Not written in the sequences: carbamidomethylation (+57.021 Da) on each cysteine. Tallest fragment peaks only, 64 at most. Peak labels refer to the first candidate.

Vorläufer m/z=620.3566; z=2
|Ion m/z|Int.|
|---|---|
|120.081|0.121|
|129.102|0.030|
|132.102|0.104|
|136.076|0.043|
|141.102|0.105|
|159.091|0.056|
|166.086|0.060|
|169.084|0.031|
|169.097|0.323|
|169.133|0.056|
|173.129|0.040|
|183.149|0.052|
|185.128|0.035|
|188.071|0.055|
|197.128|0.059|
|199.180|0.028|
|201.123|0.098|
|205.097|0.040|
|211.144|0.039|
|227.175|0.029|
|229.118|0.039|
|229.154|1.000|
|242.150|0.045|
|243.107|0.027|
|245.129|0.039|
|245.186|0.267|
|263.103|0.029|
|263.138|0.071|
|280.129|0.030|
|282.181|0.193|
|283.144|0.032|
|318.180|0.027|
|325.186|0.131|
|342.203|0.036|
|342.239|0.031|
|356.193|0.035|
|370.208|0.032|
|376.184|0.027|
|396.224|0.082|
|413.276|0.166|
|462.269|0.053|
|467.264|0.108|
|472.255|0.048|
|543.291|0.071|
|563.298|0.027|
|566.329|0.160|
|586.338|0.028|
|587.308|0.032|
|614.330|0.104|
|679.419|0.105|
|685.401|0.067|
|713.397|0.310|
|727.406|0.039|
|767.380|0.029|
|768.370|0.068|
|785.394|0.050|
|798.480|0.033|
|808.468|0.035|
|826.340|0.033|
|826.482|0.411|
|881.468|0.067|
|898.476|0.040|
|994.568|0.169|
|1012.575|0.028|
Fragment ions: y2 (229.15), internal PLFNQI (713.40), F immonium (120.08), y1 (132.10), b5 (396.22), b6 (543.29), b8-NH3 (768.37), b8 (785.39), internal PLFN (472.26), b9 (898.48), y2-H2O (211.14), internal NQI (356.19), y3 (342.24), b8-H2O (767.38)
Sequence: GAGPLFNQILPL
Conf.: 99%
Mods: none; Calculated monoisotopic mass: 1238.7023 Da; Organism: Homo sapiens; Precursor neutral mass: 1238.699 Da; Order taken from the database: G1-L5, N7-Q8

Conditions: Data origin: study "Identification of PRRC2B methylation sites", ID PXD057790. The origin of the sample is Homo sapiens. Recorded for this sample: strain: HEK 293T; extract: chymotrypsin digest. Proteolysis was carried out with chymotrypsin. Precursors were fragmented using HCD; instrument: Q Exactive.